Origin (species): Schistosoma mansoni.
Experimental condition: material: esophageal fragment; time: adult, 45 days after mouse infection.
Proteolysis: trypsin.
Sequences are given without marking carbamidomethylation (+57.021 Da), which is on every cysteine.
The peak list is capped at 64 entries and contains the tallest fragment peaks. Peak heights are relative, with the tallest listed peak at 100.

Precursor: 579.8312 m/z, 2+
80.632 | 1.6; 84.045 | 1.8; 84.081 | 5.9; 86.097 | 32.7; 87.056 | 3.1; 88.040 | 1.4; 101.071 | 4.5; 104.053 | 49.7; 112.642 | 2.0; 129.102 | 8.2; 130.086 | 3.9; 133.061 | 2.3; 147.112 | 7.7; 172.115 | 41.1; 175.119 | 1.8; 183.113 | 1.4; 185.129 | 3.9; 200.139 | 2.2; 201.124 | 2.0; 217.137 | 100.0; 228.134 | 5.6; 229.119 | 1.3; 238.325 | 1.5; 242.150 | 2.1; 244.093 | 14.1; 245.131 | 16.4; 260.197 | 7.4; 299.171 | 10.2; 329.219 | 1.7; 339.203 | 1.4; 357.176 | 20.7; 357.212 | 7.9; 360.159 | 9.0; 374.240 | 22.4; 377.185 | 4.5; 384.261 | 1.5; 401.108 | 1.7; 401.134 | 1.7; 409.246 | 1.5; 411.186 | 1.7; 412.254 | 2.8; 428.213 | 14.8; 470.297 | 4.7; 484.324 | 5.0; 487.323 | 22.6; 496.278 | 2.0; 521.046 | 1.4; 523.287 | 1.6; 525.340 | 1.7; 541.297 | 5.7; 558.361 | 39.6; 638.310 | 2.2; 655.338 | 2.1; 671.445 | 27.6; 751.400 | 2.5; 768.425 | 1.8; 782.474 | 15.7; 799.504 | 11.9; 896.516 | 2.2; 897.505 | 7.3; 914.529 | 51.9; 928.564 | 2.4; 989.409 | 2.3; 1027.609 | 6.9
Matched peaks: 147.112 [y1 +K], 260.197 [y2 +L], 374.240 [y3 +N], 487.323 [y4 +L], 558.361 [y5 +A], 671.445 [y6 +L], 799.504 [y7 +Q], 914.529 [y8 +D], 1027.609 [y9 +L], 245.131 [b2 +ML], 360.159 [b3 +D], 129.102 [y1-H2O], 130.086 [y1-NH3], 357.212 [y3-NH3], 470.297 [y4-NH3], 782.474 [y7-NH3], 896.516 [y8-H2O], 897.505 [y8-NH3], 217.137 [a2], 185.129 [LA internal], 200.139 [LN-CO internal], 201.124 [LD-CO internal], 228.134 [LN internal], 229.119 [LD internal], 242.150 [QL internal], 244.093 [DQ internal], 299.171 [ALN internal], 357.176 [LDQ internal], 412.254 [LALN internal], 428.213 [DQLA internal], 84.045 [imm Q-NH3], 84.081 [imm K-NH3], 86.097 [imm L/I], 87.056 [imm N], 88.040 [imm D], 101.071 [imm Q], 104.053 [imm M]
Suggested sequence: MLDQLALNLK
Confidence: confident, 99%
Chemical formula: C51H91N13O15S
Calculated monoisotopic mass: 1157.6478 Da
Mass error: +0.0 ppm
Share of listed intensity explained: 85%
Order not shown by the fragments: none